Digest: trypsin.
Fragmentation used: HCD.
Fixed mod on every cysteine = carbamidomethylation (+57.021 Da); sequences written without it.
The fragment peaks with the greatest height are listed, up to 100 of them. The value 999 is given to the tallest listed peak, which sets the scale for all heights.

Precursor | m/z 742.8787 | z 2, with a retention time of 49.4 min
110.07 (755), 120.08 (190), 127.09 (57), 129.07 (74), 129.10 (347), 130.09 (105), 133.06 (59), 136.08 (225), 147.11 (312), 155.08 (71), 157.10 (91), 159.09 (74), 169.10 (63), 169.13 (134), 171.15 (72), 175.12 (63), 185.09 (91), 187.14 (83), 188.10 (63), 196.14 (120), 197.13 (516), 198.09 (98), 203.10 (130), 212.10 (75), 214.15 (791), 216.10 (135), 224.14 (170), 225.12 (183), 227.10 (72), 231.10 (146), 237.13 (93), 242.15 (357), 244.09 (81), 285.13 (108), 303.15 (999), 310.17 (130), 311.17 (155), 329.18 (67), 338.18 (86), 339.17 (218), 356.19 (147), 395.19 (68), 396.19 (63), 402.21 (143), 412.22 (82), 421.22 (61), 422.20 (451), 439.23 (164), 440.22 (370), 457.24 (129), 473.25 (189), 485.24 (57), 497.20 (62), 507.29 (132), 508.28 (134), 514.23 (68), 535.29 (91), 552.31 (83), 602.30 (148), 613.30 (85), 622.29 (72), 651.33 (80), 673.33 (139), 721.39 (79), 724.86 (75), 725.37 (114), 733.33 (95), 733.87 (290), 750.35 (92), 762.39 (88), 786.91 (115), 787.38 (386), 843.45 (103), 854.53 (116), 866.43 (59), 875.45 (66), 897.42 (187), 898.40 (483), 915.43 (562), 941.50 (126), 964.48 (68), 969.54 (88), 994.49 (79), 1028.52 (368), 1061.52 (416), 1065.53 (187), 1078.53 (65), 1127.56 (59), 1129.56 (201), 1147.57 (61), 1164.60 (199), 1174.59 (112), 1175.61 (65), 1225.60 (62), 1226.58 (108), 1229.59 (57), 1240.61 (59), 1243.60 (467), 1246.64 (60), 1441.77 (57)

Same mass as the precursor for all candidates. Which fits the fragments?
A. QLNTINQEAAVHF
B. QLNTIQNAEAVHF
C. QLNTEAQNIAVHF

Pick B, QLNTIQNAEAVHF. b and y ions matched: 11 for A, 13 for B and 9 for C.

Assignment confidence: 99%
Fragment ions:
| m/z | ion |
|---|---|
| 303.15 | y2 +HF |
| 402.21 | y3 +V |
| 473.25 | y4 +A |
| 602.30 | y5 +E |
| 673.33 | y6 +A |
| 787.38 | y7 +N |
| 915.43 | y8 +Q |
| 1028.52 | y9 +I |
| 1129.56 | y10 +T |
| 1243.60 | y11 +N |
| 242.15 | b2 +QL |
| 356.19 | b3 +N |
| 457.24 | b4 +T |
| 285.13 | y2-H2O |
| 897.42 | y8-H2O |
| 898.40 | y8-NH3 |
| 1225.60 | y11-H2O |
| 1226.58 | y11-NH3 |
| 613.30 | y11-H2O^2+ |
| 224.14 | b2-H2O |
| 225.12 | b2-NH3 |
| 338.18 | b3-H2O |
| 339.17 | b3-NH3 |
| 439.23 | b4-H2O |
| 440.22 | b4-NH3 |
| 552.31 | b5-H2O |
| 866.43 | b8-NH3 |
| 994.49 | b9-H2O |
| 1065.53 | b10-H2O |
| 1164.60 | b11-H2O |
| 651.33 | b12-H2O^2+ |
| 214.15 | a2 |
| 733.87 | p-H2O^2+ |
| 188.10 | int(NT-CO) |
| 198.09 | int(NT-H2O) |
| 216.10 | int(NT) |
| 237.13 | int(VH) |
| 311.17 | int(LNT-H2O) |
| 329.18 | int(LNT) |
| 110.07 | immonium H |
| 120.08 | immonium F |